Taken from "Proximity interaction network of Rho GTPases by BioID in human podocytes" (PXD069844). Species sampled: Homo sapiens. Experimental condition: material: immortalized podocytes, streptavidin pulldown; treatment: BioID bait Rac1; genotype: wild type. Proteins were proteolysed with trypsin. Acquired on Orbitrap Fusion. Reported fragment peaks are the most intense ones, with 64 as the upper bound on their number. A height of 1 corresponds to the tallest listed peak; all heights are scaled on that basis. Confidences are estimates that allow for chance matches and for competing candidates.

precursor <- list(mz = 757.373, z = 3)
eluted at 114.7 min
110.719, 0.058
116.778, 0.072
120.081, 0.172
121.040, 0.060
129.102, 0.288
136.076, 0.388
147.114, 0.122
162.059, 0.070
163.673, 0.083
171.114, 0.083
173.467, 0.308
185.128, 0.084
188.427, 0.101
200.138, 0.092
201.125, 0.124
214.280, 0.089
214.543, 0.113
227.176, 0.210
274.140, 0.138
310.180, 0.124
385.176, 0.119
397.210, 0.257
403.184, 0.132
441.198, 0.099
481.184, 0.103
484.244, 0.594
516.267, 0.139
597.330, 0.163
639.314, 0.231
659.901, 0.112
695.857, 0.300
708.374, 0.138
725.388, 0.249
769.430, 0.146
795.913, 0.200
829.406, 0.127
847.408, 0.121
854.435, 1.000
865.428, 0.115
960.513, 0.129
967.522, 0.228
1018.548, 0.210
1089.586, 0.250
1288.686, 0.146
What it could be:
#1 SK[Carboxymethyl]ELTTEIDNNIEQISSYK | moderate, 75%
Precursor neutral mass: 2269.097 Da
Peak labels:
y1	147.114
y2	310.180
y3	397.210
y4	484.244
y5	597.330
y6	725.388
y7	854.435
y8	967.522
b2	274.140
b3	403.184
b4	516.267
b7	847.408
b8	960.513
y1-H2O	129.102
y6-NH3	708.374
b3-H2O	385.176
b7-H2O	829.406
internal IS	201.125
imm Y	136.076